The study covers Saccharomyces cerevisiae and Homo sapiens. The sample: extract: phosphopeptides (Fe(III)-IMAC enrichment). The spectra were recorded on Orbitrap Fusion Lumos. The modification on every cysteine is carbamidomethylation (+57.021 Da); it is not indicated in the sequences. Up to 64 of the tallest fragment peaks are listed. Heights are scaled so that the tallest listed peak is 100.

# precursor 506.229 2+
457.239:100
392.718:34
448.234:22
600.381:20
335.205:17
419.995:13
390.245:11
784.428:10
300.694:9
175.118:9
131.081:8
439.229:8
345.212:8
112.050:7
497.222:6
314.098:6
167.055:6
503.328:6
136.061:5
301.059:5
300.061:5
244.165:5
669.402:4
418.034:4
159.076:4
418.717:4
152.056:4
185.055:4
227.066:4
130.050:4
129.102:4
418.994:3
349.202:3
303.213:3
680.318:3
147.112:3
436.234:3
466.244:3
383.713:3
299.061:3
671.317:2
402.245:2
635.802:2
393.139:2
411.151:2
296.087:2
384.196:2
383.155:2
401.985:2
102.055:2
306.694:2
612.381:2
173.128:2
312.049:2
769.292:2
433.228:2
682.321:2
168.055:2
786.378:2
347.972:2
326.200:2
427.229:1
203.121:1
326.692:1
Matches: {"[+42.0106]-SDS[+79.9663]PLSKR": 0.99}
Mods: acetylation on the N-terminus and phosphorylation on S3
Formula: C38H67N12O18P
Theoretical neutral mass: 1010.4434 Da
Backbone bonds with an ion: 7 of 7
Neutral mass: 1010.443 Da
Order not shown by the fragments: none
Ion assignments:
y1 +R: 175.118
y2 +K: 303.213
y3 +S: 390.245
y4 +L: 503.328
y5 +P: 600.381
y5(2+): 300.694
y6(2+) +S[+79.9663]: 384.196
b1 +[+42.0106]-S: 130.050
y6-H3PO4: 669.402
y6-H3PO4(2+): 335.205
y7-H3PO4: 784.428
y7-H3PO4(2+): 392.718
b2-H2O: 227.066
b3-H3PO4: 314.098
b4-H3PO4: 411.151
a1: 102.055
parent-H3PO4(2+): 457.239
parent-H2O(2+): 497.222